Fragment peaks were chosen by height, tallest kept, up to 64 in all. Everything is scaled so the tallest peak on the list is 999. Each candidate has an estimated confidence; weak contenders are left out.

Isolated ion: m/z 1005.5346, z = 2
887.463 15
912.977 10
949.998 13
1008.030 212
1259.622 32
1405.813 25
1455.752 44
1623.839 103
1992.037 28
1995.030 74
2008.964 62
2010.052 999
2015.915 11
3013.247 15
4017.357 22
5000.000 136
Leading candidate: SVSIPAPVHYAHLAAYASR
Certainty: about even, 60%
Competing matches: other [about even, 40%]
Observed mass: 2009.055 Da
Peak assignments: 2010.052 is prec+, 1623.839 is y15+, 1455.752 is y13+, 1259.622 is y11+

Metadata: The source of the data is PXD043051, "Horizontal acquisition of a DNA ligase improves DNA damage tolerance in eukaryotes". The sample was sourced from Adineta vaga. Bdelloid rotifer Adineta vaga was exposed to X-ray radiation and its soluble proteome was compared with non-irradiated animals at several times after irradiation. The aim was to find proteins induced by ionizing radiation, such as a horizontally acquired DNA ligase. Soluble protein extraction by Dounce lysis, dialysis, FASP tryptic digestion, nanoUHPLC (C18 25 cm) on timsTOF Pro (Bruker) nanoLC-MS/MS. Sample details: material: whole animal soluble protein extract. Proteins were subjected to digestion with trypsin. MS used: timsTOF Pro.